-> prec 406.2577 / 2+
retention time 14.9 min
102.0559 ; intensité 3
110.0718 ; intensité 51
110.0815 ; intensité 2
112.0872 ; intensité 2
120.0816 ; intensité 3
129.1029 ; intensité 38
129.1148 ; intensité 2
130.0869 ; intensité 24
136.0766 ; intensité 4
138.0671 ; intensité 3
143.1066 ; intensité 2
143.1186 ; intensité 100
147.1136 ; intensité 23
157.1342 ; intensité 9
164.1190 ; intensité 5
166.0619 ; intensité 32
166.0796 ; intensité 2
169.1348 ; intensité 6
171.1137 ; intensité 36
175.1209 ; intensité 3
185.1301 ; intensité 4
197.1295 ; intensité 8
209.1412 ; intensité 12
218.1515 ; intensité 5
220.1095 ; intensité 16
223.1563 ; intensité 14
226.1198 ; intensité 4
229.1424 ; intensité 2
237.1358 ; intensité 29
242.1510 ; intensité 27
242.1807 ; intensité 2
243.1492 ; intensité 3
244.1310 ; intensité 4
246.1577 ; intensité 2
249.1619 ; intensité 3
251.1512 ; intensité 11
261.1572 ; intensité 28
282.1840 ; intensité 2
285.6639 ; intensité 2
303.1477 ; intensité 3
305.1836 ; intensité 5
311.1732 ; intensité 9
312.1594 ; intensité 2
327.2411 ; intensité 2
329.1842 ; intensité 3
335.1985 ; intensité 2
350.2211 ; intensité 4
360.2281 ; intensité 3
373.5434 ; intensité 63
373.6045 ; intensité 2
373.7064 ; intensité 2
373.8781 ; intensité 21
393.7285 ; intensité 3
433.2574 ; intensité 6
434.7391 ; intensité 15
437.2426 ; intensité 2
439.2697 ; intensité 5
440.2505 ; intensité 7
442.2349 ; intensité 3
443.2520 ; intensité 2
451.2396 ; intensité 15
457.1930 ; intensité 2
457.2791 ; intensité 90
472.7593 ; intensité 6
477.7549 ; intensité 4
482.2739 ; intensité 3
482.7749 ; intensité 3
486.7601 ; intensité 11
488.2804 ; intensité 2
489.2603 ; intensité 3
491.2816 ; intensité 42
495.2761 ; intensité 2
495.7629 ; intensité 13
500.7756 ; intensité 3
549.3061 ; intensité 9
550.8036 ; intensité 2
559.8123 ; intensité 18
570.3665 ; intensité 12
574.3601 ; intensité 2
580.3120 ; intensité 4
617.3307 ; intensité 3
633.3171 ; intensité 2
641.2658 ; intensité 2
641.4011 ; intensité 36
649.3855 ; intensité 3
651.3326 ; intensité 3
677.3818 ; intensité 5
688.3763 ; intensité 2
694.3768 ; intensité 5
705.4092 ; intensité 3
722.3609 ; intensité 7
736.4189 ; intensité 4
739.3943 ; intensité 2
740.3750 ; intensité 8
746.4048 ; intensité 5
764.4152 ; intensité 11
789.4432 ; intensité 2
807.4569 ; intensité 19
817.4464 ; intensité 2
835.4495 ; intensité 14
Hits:
1) GIAIPVNK: secure
Mods: none
Molecular formula: C37H66N10O10
Calculated monoisotopic mass: 810.4963 Da
Share of listed intensity explained: 42%
Bonds covered: 6 of 7
What each peak is: 129.1029: y1-H2O, 130.0869: y1-NH3, 143.1186: a2, 147.1136: y1, 171.1137: b2, 229.1424: y4^2, 242.1510: b3, 244.1310: y2-NH3, 261.1572: y2, 282.1840: int. AIP, 311.1732: int. PVN, 360.2281: y3, 439.2697: y4-H2O, 440.2505: y4-NH3, 457.2791: y4, 570.3665: y5, 641.4011: y6
Probable co-eluting peptide: VHLYRPFSAK (3+, m/z 406.57): 218.1515: y2, 237.1358: b2, 305.1836: y3, 350.2211: b3, 549.3061: y5, 705.4092: y6

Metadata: The sample was taken from Acididesulfobacillus acetoxydans. Sample conditions: strain: DSM 29876; material: cells; medium: anoxic basal medium with glycerol and yeast extract; time: mid-exponential phase; treatment: nitrate as electron acceptor (20 mM nitrate). Proteolysis: trypsin. Precursors were fragmented using HCD; instrument: Orbitrap Exploris 480.